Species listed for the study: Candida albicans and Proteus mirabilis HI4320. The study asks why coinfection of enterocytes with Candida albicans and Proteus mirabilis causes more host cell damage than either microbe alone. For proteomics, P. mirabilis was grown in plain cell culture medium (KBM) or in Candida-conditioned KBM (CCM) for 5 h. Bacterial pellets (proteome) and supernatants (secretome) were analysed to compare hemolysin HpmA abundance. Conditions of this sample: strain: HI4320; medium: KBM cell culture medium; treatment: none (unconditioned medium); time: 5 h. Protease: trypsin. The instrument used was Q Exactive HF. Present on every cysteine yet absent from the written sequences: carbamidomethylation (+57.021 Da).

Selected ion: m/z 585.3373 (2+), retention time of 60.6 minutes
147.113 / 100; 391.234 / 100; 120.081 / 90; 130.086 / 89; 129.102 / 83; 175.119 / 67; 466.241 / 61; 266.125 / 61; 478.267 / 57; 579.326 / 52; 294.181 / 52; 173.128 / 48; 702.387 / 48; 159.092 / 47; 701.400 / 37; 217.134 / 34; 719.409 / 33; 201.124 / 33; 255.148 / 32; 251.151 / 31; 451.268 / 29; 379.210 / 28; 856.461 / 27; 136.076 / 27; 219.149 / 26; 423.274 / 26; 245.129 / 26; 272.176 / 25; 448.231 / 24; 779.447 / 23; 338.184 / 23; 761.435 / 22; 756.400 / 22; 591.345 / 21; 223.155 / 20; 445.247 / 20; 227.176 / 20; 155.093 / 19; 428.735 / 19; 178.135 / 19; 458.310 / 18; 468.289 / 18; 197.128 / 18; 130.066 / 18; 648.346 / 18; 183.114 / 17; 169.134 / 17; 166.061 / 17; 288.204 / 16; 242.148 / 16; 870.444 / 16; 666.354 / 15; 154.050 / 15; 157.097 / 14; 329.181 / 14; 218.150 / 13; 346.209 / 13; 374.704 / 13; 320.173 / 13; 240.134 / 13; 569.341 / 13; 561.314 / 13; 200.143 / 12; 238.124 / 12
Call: ISLHQISPFK
Certainty: 99%
PTMs: none
Matched intensity: 69%
Backbone bonds with an ion: 8 of 9
From protein: Immunoglobulin-binding regulator (ibrB, B4EVK8)
Location: 33-42
Organism: Proteus mirabilis
Measured neutral mass: 1168.660 Da
Fragment matches: 147.113 y1 +K, 294.181 y2 +F, 391.234 y3 +P, 478.267 y4 +S, 591.345 y5 +I, 719.409 y6 +Q, 856.461 y7 +H, 428.735 y7^2+, 201.124 b2 +IS, 451.268 b4 +LH, 579.326 b5 +Q, 779.447 b7 +IS, 129.102 y1-18, 130.086 y1-17, 701.400 y6-18, 702.387 y6-17, 183.114 b2-18, 561.314 b5-18, 761.435 b7-18, 173.128 a2, 423.274 a4, 217.134 int. PF-28, 223.155 int. LH-28, 242.148 int. QI, 245.129 int. PF, 251.151 int. LH, 266.125 int. HQ, 320.173 int. SLH-18, 329.181 int. QIS, 338.184 int. SLH, 379.210 int. LHQ, 445.247 int. ISPF, 466.241 int. SLHQ, 120.081 immonium F